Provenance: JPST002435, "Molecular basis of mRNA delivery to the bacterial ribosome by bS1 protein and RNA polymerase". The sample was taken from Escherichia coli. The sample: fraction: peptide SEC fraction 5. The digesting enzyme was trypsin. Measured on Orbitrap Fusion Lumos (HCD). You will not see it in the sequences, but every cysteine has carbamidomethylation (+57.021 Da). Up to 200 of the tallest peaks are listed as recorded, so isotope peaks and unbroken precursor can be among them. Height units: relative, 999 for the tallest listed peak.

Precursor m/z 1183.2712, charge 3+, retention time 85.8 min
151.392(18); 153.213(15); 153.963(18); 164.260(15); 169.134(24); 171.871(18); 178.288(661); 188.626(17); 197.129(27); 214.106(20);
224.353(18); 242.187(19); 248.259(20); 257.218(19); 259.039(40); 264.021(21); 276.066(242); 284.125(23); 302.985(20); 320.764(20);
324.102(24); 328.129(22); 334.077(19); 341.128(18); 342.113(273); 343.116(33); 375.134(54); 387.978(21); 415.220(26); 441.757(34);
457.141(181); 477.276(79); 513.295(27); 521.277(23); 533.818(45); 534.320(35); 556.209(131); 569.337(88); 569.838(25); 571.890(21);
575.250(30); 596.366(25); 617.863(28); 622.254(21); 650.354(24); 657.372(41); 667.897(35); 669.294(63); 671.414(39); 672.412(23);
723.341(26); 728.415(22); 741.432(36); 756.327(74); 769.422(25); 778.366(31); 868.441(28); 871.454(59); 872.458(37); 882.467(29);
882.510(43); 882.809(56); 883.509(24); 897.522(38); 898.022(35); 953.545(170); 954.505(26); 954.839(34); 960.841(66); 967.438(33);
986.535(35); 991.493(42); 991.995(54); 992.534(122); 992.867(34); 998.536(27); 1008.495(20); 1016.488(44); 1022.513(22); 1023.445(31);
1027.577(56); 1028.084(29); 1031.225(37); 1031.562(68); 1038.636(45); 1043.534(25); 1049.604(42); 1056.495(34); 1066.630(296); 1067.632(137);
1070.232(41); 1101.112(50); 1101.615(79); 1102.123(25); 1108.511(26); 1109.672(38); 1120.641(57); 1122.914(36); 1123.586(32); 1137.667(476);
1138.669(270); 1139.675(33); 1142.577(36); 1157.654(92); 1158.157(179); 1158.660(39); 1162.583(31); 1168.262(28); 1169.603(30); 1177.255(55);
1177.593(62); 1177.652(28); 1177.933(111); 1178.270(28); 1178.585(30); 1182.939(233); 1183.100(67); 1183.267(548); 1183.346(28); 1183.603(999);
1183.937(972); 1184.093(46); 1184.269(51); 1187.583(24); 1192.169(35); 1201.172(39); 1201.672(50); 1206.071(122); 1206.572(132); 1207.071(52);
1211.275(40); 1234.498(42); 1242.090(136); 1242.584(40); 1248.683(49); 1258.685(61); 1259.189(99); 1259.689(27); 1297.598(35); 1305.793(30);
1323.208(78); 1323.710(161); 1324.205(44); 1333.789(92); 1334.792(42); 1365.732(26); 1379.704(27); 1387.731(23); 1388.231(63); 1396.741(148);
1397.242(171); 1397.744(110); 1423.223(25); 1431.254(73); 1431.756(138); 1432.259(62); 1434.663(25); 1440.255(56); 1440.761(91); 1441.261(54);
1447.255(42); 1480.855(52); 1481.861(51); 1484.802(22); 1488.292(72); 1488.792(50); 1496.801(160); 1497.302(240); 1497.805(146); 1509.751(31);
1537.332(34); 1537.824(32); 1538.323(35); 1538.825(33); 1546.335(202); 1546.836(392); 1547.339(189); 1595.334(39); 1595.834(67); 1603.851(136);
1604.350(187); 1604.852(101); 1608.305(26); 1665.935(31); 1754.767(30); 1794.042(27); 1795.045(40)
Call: QLREELLAIAPVFGQKPYFLSDEFSLVDCY
Match confidence: near certain
Elemental formula: C165H247N37O48S
Precursor error: +4.9 ppm
Cleavages seen: 21 of 29
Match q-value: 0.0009
Species: Escherichia coli
Measured neutral mass: 3546.792 Da
Cleavage: one end was not made by the enzyme
Assigned peaks:
- y2 +CY, 342.11
- y3 +D, 457.14
- y4 +V, 556.21
- y5 +L, 669.29
- y6 +S, 756.33
- y10, 1234.50
- y14, 1754.77
- y20^2, 1206.07
- b6, 769.42
- b7 +L, 882.51
- b7^2, 441.76
- b8 +A, 953.55
- b8^2, 477.28
- b9 +I, 1066.63
- b9^2, 533.82
- b10 +A, 1137.67
- b10^2, 569.34
- b11^2 +P, 617.86
- b12 +V, 1333.79
- b13 +F, 1480.86
- b15 +GQ, 1665.94
- b16 +K, 1794.04
- b16^2, 897.52
- b18^2 +PY, 1027.58
- b19^2 +F, 1101.11
- b20^2 +L, 1157.65
- b21^2 +S, 1201.17
- b22^2 +D, 1258.69
- b23^2 +E, 1323.21
- b24^2 +F, 1396.74
- b25^2 +S, 1440.26
- b26^2 +L, 1496.80
- b27^2 +V, 1546.34
- b28^2 +D, 1603.85
- y2-H2O, 324.10
- b9-NH3, 1049.60
- b10-NH3, 1120.64
- b21-H2O^2, 1192.17
- b24-H2O^2, 1387.73
- b24-NH3^2, 1388.23
- b25-H2O^2, 1431.25
- b26-NH3^2, 1488.29
- b27-H2O^2, 1537.33
- b28-NH3^2, 1595.33
- a6, 741.43
- a9, 1038.64
- a10, 1109.67
- a12, 1305.79
- prec^3, 1183.27
- internal PV-CO, 169.13
- internal PV, 197.13
- internal DC, 276.07
- internal VDC, 375.13
- internal SLVD, 415.22
- internal PYFL, 521.28
- internal PVFGQK, 657.37
- internal PYFLSD, 723.34
- y2+i, 343.12
- b9^2+i, 534.32
- b10^2+i, 569.84
- b7+i, 883.51
- b16^2+i, 898.02
- b18^2+i, 1028.08
- b9+i, 1067.63
- b19^2+i, 1101.62
- b19^2+2i, 1102.12
- b10+i, 1138.67
- b10+2i, 1139.68
- b20^2+i, 1158.16
- b20^2+2i, 1158.66
- prec^3+i, 1183.60
- prec^3+2i, 1183.94
- prec^3+3i, 1184.27
- b21^2+i, 1201.67
- y20^2+i, 1206.57
- y20^2+2i, 1207.07
- b22^2+i, 1259.19
- b22^2+2i, 1259.69
- b23^2+i, 1323.71
- b23^2+2i, 1324.21
- b12+i, 1334.79
- b24^2+i, 1397.24
- b24^2+2i, 1397.74
- b25-H2O^2+i, 1431.76
- b25-H2O^2+2i, 1432.26
- b25^2+i, 1440.76
- b25^2+2i, 1441.26
- b13+i, 1481.86
- b26-NH3^2+i, 1488.79
- b26^2+i, 1497.30
- b26^2+2i, 1497.81
- b27-H2O^2+i, 1537.82
- b27-H2O^2+2i, 1538.32
- b27-H2O^2+3i, 1538.83
- b27^2+i, 1546.84
- b27^2+2i, 1547.34
- b28-NH3^2+i, 1595.83
- b28^2+i, 1604.35
- b28^2+2i, 1604.85
- b16+i, 1795.05